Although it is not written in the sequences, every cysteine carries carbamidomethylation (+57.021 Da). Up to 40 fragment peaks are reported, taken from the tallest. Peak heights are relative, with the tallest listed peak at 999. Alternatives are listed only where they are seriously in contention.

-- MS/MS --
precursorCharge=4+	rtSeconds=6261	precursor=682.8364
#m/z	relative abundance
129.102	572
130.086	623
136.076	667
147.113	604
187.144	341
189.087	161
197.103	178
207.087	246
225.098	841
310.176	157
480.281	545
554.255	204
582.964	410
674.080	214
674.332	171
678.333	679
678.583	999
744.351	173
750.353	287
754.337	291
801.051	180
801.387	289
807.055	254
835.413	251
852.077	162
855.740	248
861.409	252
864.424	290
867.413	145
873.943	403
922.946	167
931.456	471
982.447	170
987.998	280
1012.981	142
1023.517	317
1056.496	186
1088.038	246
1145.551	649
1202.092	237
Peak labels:
| m/z | ion |
|---|---|
| 147.113 | y1 +K |
| 310.176 | y2 +Y |
| 480.281 | y4 +LG |
| 873.943 | y14++ |
| 582.964 | y14+++ |
| 931.456 | y15++ +D |
| 987.998 | y16++ +L |
| 1023.517 | y17++ +A |
| 1088.038 | y18++ +E |
| 1145.551 | y19++ +D |
| 1202.092 | y20++ +L |
| 835.413 | y21+++ +T |
| 864.424 | y22+++ +S |
| 225.098 | b2 +HS |
| 554.255 | b5 +TLD |
| 754.337 | b7 +EA |
| 867.413 | b8 +L |
| 982.447 | b9 +D |
| 750.353 | b19+++ |
| 807.055 | b21+++ +LG |
| 861.409 | b22+++ +Y |
| 129.102 | y1-H2O |
| 130.086 | y1-NH3 |
| 922.946 | y15-NH3++ |
| 207.087 | b2-H2O |
| 197.103 | a2 |
| 678.333 | prec-H2O++++ |
| 678.583 | prec-NH3++++ |
| 189.087 | int(ST) |
| 136.076 | imm(Y) |
Sequences that fit:
  HSTLDEALDSFFSRERLEDLGYK	0.99
Calculated mass: 2727.3140 Da
Error: +0.9 ppm
Intensity explained: 85%
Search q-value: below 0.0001
Residues whose order the peaks leave open: S10-D19, L20-G21

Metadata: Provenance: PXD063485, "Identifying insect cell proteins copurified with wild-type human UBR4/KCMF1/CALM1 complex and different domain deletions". Organism of origin: Trichoplusia ni. Protein digestion was performed with trypsin. Fragmentation was carried out by HCD, with Orbitrap Exploris 480 as the instrument.